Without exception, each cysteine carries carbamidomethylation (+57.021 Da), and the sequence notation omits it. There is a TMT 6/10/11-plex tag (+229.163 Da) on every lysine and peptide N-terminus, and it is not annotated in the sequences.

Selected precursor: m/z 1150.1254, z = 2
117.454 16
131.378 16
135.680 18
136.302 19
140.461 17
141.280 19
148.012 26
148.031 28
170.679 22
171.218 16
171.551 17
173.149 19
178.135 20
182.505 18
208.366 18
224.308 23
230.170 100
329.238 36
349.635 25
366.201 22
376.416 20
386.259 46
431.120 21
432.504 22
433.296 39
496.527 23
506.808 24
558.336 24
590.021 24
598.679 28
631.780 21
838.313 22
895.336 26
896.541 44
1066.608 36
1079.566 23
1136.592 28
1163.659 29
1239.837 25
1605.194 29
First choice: VGPP(ox)GPSGNAGPP(ox)GPP(ox)GPVGK
How sure: 30%
Other candidates: none
Observed mass: 2298.236 Da
Ion assignments: 433.296: y2 | 896.541: y7 | 1066.608: y9 | 1163.659: y10 | 329.238: b1 | 386.259: b2 | 1079.566: b10 | 1136.592: b11 | 230.170: intact tag

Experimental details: Sampled organism(s): Mus musculus. Proteolysis was carried out with trypsin. Spectra were acquired on Orbitrap Fusion Lumos.